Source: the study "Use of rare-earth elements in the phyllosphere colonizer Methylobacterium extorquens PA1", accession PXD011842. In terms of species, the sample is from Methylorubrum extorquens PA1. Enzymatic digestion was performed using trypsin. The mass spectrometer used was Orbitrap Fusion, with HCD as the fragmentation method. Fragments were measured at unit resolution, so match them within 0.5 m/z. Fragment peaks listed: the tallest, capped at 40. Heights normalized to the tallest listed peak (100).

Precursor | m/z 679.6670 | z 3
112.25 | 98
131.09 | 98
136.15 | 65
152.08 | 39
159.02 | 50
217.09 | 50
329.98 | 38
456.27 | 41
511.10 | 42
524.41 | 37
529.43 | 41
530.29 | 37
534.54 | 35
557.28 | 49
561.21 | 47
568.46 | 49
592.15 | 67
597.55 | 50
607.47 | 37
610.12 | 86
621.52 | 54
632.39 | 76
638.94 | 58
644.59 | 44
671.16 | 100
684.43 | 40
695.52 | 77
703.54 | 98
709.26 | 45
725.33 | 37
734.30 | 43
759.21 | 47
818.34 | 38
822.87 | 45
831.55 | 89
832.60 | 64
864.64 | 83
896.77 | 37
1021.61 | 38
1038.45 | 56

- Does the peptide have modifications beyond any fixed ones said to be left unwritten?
  Yes (oxidation on M5).

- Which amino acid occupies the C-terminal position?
  Arginine (R)

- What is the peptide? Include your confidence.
  YREVM[Oxidation]GATNPAQAADGTIR 0.99

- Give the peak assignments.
  136.15 is immonium Y, 557.28 is y11^2, 561.21 is y5, 568.46 is b10^2, 632.39 is y6, 695.52 is b5, 703.54 is y7 or b13^2, 831.55 is y8, 1038.45 is b9

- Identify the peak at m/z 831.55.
  The signal at m/z 831.55 corresponds to y8, namely the last 8 residues (QAADGTIR), charge 1+.

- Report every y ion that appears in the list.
  y5, y6, y8 and y11.